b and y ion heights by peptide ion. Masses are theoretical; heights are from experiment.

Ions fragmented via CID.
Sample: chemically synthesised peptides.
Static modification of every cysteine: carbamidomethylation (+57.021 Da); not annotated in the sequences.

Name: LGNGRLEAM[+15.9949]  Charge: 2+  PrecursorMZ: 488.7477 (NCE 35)
166.053,438 y(1)
171.113,101 b(2)
237.090,582 y(2)
285.156,62 b(3)
306.185,1 b(6)++
318.163,6 y(5)++
342.177,18 b(4)
346.673,9 y(6)++
366.133,51 y(3)
370.706,16 b(7)++
403.695,676 y(7)++
406.225,135 b(8)++
432.206,563 y(8)++
479.217,227 y(4)
498.278,156 b(5)
611.362,242 b(6)
635.318,78 y(5)
692.340,367 y(6)
740.405,993 b(7)
806.383,424 y(7)
811.442,1000 b(8)
863.404,314 y(8)

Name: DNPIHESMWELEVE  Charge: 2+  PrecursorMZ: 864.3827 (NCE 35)
247.129,18 y(2)
327.130,3 b(3)
376.171,26 y(3)
397.177,7 b(7)++
440.214,7 b(4)
489.255,65 y(4)
555.737,9 b(9)++
577.273,13 b(5)
618.298,61 y(5)
620.259,82 b(10)++
676.801,145 b(11)++
701.321,10 y(11)++
706.315,30 b(6)
741.322,929 b(12)++
749.848,109 y(12)++
790.856,1000 b(13)++
793.348,59 b(7)
804.377,86 y(6)
806.869,97 y(13)++
924.388,70 b(8)
935.418,16 y(7)
1022.450,33 y(8)
1110.467,185 b(9)
1151.493,13 y(9)
1239.510,191 b(10)
1288.551,21 y(10)
1352.594,151 b(11)
1401.635,6 y(11)
1481.637,201 b(12)
1498.688,6 y(12)
1580.705,7 b(13)
1612.731,1 y(13)

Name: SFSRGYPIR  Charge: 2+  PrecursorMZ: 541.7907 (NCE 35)
175.119,358 y(1)
235.108,88 b(2)
268.135,5 b(5)++
288.203,42 y(2)
303.174,12 y(5)++
322.140,29 b(3)
381.224,42 y(6)++
385.256,341 y(3)
398.193,181 b(7)++
424.741,118 y(7)++
454.735,44 b(8)++
478.241,201 b(4)
498.275,113 y(8)++
535.262,114 b(5)
548.319,76 y(4)
605.341,653 y(5)
698.326,533 b(6)
761.442,11 y(6)
795.378,35 b(7)
848.474,9 y(7)
908.462,1000 b(8)
995.542,1 y(8)

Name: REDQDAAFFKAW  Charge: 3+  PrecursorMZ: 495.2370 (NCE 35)
201.093,19 b(3)++
205.097,175 y(1)
265.122,8 b(4)++
276.134,43 y(2)
276.152,43 y(4)++
286.151,11 b(2)
322.635,82 b(5)++
349.687,735 y(5)++
358.154,525 b(6)++
385.205,579 y(6)++
393.672,697 b(7)++
401.178,31 b(3)
404.229,125 y(3)
420.724,68 y(7)++
467.207,719 b(8)++
478.237,43 y(8)++
529.237,33 b(4)
540.741,140 b(9)++
542.267,13 y(9)++
551.298,1000 y(4)
604.788,82 b(10)++
640.307,416 b(11)++
644.263,232 b(5)
664.301,1 y(11)++
698.366,958 y(5)
715.301,458 b(6)
769.403,383 y(6)
786.338,623 b(7)
840.440,13 y(7)
933.406,16 b(8)
955.467,2 y(8)
1080.474,8 b(9)